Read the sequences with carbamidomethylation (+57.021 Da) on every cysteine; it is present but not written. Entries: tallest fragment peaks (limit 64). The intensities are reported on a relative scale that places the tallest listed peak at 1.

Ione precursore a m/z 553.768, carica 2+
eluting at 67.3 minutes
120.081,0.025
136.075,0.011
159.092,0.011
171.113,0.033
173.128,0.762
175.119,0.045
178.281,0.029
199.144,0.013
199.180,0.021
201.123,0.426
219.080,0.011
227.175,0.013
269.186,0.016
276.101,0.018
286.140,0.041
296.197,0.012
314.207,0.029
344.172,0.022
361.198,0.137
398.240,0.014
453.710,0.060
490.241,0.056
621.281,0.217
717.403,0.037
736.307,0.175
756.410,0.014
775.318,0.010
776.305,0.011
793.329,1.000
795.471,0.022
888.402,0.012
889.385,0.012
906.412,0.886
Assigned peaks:
159.092  immonium W
171.113  int(LG)
173.128  a2
175.119  y1
199.180  int(LL-28)
201.123  b2
227.175  int(LL)
286.140  int(LGD)
296.197  b3-18
314.207  b3
344.172  y2-17
361.198  y2
453.710  y7^2
490.241  y3
621.281  y4
736.307  y5
775.318  y6-18
776.305  y6-17
793.329  y6
888.402  y7-18
889.385  y7-17
906.412  y7
First choice: SLLGDMEWR
Match confidence: 99%
Modified residues: none | Molecular formula: C48H75N13O15S | From protein: E3 ubiquitin-protein ligase RNF213 (RNF213, Q63HN8) | Neutral mass: 1105.521 Da | Specificity: one end was not made by the enzyme | Order not fixed by the main ion series: S1-L2

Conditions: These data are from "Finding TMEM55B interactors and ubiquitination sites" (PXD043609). The sample comes from Homo sapiens. Sample conditions: strain: U2OS; material: cells; genotype: overexpression of TMEM55B-GFP; extract: GFP immunoprecipitation, gel bands. Proteolysis: trypsin. Instrument used: Orbitrap Fusion Lumos. Fragmentation used: HCD.